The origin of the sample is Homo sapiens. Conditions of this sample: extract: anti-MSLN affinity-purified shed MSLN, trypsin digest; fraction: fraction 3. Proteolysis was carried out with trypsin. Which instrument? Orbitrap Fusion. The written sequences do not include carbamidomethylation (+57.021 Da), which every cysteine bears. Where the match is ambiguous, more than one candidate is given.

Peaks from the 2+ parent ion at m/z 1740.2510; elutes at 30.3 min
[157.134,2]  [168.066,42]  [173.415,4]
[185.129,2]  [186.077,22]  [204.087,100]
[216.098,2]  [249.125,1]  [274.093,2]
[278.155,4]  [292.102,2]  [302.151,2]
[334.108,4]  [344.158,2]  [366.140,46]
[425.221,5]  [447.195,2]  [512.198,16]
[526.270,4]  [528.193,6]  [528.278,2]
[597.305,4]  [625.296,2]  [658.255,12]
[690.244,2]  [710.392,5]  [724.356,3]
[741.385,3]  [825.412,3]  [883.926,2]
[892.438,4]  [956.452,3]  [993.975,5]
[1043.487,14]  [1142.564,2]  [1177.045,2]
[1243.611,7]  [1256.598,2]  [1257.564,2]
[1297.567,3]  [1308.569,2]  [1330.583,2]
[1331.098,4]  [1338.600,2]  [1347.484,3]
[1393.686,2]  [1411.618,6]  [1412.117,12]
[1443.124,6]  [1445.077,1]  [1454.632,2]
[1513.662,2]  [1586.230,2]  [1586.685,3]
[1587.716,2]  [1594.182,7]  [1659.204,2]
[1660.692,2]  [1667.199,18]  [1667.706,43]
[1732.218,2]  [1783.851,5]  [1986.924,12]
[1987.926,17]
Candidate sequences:
#1 ALSQQNVSMDLATFMK carrying about 1696 Da of N-glycan of unsettled composition - 90%
Neutral mass: 3478.487 Da
Assignments:
278.155 y2
425.221 y3
526.270 y4
597.305 y5
710.392 y6
825.412 y7
956.452 y8
1043.487 y9
1142.564 y10
1256.598 y11
185.129 b2
528.278 b5
741.385 b7
625.296 b6-NH3
724.356 b7-NH3
157.134 a2
168.066 HexNAc-2H2O oxonium
186.077 HexNAc-H2O oxonium
204.087 HexNAc oxonium
366.140 HexHexNAc oxonium
512.198 HexHexNAcFuc oxonium
528.193 Hex2HexNAc oxonium
892.438 Y0^2
993.975 Y1^2
1257.564 Y4^2
1338.600 Y5^2
1783.851 Y0
1986.924 Y1
216.098 int SQ
249.125 int TF
334.108 int SMD
344.158 int SQQ
1987.926 Y1 iso1